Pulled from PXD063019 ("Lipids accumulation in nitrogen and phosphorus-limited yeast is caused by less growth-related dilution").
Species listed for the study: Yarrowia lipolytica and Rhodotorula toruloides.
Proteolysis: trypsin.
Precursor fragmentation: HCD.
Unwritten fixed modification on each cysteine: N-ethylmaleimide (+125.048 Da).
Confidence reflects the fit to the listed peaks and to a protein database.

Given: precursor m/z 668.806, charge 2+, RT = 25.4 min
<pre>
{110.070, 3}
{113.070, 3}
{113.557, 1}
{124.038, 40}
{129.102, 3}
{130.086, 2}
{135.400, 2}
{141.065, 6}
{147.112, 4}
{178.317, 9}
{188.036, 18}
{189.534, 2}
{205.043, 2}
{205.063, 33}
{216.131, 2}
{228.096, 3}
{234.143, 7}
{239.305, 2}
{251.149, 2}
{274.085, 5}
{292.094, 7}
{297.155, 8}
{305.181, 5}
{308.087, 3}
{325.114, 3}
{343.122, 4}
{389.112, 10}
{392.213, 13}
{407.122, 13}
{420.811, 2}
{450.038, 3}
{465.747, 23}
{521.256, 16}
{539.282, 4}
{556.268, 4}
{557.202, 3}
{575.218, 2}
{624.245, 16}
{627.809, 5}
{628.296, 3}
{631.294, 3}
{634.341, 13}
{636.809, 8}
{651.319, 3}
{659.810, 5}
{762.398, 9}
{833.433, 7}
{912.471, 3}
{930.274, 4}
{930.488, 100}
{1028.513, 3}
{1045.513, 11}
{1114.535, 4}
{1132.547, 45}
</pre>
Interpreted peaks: y1 +K (147.112); y2 +S (234.143); y3 +A (305.181); y4 +S (392.213); y5 +E (521.256); y6 +I (634.341); y7 +Q (762.398); y8 +A (833.433); y9 +P (930.488); y9++ (465.747); y10 +D (1045.513); y11 +S (1132.547); b2 +GM[+15.9949] (205.063); b3 +S (292.094); b4 +D (407.122); b6 +PA (575.218); y1-H2O (129.102); y1-NH3 (130.086); y2-H2O (216.131); y9-H2O (912.471); y11-H2O (1114.535); y12-H2O++ (631.294); b2-CH4SO (141.065); b3-CH4SO (228.096); b3-H2O (274.085); b4-CH4SO (343.122); b4-H2O (389.112); b6-H2O (557.202); p-CH4SO++ (636.809); int. PAQ (297.155); int. PAQIE (539.282)
Leading candidate: GM[+15.9949]SDPAQIESASK
Probability correct: 0.99
Mods: oxidation on M2; Explained intensity: 73%; Bond coverage: 11 of 12; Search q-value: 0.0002; Neutral mass: 1335.597 Da; Order not shown by the fragments: G1-M2